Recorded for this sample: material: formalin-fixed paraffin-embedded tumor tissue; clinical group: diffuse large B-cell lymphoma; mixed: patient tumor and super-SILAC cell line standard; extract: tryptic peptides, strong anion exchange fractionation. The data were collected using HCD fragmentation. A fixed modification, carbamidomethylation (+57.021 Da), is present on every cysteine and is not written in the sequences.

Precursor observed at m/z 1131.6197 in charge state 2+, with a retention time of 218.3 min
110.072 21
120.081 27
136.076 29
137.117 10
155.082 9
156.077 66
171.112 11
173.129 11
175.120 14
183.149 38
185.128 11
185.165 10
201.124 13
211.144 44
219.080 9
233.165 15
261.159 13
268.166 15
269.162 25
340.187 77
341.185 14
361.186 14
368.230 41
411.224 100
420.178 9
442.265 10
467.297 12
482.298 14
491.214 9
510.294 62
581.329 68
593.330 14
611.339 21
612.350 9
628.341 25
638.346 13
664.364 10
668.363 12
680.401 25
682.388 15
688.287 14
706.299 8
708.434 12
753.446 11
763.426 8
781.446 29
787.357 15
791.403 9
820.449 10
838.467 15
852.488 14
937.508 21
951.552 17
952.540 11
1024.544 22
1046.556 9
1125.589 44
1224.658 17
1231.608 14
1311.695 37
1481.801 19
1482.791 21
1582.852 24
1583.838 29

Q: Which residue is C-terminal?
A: That is histidine (H).

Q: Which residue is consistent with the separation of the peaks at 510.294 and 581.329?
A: Between the peaks lies a gap of 71.035, matching alanine (A), for which the residue mass is 71.037.

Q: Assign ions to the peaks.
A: 110.072 is immonium H | 156.077 is y1 | 171.112 is b2 | 173.129 is VT-CO internal | 183.149 is PL-CO internal | 201.124 is VT internal | 211.144 is PL internal | 268.166 is b3 | 269.162 is y2 | 340.187 is PLE internal | 368.230 is y3 | 411.224 is PLEA internal | 467.297 is y4 | 482.298 is a5 | 510.294 is b5 | 581.329 is b6 | 611.339 is PLEAVT internal | 680.401 is b7 | 708.434 is y6 | 753.446 is a8 | 763.426 is b8-H2O | 781.446 is b8 | 820.449 is b9-H2O | 838.467 is b9 | 937.508 is y9 | 951.552 is b10 | 1024.544 is y10 | 1046.556 is y21^2 | 1125.589 is y11 | 1224.658 is y12 | 1311.695 is y13 | 1481.801 is y15 | 1582.852 is y16

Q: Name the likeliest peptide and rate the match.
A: AVPLEAVTGLSVTSGGDQLVVLH (almost certain, 99%)

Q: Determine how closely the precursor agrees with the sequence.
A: Calc. m/z 1131.6206, error -0.8 ppm.

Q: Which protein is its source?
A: Unconventional myosin-Ig (MYO1G, B0I1T2), residues 910 to 932.